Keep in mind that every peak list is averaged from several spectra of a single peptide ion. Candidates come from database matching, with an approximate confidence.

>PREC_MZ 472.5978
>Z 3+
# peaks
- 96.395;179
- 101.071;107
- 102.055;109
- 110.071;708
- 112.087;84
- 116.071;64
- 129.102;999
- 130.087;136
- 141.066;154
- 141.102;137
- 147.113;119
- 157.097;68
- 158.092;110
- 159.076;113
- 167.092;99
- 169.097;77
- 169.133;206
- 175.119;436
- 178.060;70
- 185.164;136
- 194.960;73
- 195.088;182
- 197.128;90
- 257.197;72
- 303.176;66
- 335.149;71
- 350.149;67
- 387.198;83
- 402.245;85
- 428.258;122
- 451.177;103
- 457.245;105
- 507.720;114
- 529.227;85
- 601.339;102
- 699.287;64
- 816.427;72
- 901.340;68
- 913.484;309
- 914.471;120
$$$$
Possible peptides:
  M[Oxidation]VKKPSQQALNR, 90%
Modified residues: oxidation on M1; Explained intensity: 23%; Backbone bonds with an ion: 5 of 11; Residues whose order the peaks leave open: M1-K4, S6-Q7, Q8-A9, L10-N11
Assigned peaks: 175.119 (y1); 913.484 (y8); 158.092 (y1-NH3); 101.071 (immonium Q); 457.245 (y8²⁺); 601.339 (y5); 402.245 (y3); 112.087 (immonium R-NH3); 816.427 (y7)

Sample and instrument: The origin of the sample is Escherichia coli. Fragmentation method: HCD.